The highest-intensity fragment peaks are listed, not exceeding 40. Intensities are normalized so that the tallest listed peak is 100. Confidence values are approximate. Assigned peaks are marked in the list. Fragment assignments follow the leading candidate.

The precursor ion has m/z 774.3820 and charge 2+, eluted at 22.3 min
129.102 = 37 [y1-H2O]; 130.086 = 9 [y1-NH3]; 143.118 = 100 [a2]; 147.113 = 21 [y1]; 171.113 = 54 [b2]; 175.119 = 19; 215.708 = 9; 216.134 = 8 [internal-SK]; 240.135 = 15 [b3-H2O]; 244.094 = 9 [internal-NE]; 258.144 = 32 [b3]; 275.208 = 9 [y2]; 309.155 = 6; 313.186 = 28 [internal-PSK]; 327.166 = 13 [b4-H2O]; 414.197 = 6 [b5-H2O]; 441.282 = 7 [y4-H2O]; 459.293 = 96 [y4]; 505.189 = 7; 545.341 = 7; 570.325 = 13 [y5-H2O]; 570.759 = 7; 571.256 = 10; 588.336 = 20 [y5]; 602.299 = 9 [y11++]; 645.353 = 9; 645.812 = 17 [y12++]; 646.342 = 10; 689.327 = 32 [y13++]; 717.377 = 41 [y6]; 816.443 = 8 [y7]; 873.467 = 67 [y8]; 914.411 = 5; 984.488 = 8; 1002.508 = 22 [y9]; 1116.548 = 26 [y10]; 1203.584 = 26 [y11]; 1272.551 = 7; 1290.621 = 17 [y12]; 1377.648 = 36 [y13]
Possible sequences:
1) GISSSNEGVEEPSKK	99%
Elemental formula: C63H106N18O27
Calculated monoisotopic mass: 1546.7475 Da
Mass error: +1.3 ppm
Explained intensity: 88%
Cleavages seen: 12 of 14
Measured neutral mass: 1546.749 Da
Stretches of unproven order: G1-I2, P12-S13

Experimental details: Taxonomy: Mus musculus. The sample: material: nuclear extract; extract: GFP-trap immunoprecipitate. Proteolysis: trypsin. Peptides were fragmented with HCD and the spectra were recorded on Q Exactive HF-X.